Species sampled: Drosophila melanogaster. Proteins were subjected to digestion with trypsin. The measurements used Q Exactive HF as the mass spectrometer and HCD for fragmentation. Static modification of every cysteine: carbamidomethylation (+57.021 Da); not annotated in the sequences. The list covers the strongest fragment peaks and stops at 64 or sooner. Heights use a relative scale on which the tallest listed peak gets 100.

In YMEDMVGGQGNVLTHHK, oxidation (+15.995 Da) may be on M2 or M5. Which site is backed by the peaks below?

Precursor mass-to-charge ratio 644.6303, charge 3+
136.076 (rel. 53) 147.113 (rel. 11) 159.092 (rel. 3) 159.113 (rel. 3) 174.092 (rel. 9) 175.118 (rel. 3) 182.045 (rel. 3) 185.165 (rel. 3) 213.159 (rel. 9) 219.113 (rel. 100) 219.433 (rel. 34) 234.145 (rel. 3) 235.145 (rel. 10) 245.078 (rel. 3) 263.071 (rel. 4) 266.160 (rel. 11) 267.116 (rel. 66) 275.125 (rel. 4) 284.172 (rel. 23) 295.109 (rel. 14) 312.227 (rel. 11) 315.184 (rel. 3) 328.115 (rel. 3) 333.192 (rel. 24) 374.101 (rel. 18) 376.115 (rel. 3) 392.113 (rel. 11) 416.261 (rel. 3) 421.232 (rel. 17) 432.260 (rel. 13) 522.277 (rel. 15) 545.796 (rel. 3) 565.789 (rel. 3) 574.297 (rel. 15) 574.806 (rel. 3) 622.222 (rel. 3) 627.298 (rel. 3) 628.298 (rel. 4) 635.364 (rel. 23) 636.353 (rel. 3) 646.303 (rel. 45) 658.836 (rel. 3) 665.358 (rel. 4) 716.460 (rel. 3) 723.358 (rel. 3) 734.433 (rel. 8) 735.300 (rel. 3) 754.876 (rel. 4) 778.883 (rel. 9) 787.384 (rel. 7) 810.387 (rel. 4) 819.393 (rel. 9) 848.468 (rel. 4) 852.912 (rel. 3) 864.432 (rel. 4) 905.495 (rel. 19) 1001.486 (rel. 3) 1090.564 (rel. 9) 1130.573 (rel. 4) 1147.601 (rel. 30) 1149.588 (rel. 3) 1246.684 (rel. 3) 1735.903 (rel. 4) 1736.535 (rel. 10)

Modification at M5 explains b2 at 295.109, y14 2+ at 754.876 and y15 2+ at 819.393; modification at M2 does not. The peptide is YMEDM[Oxidation]VGGQGNVLTHHK; the site is M5.

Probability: 99%
Fragment ions:
- 136.076: imm Y
- 147.113: y1
- 185.165: int VL-CO
- 213.159: int VL
- 245.078: int ED
- 263.071: int DM[Oxidation]
- 266.160: y2-H2O
- 267.116: a2
- 275.125: int HH
- 284.172: y2
- 295.109: b2
- 374.101: int EDM[Oxidation]-H2O
- 376.115: int MED
- 392.113: int EDM[Oxidation]
- 421.232: y3
- 522.277: y4
- 545.796: y10 2+
- 565.789: y11-NH3 2+
- 574.297: y11 2+
- 622.222: b5-CH4SO
- 635.364: y5
- 734.433: y6
- 754.876: y14 2+
- 810.387: y15-H2O 2+
- 819.393: y15 2+
- 848.468: y7
- 905.495: y8
- 1090.564: y10
- 1130.573: y11-NH3
- 1147.601: y11
- 1246.684: y12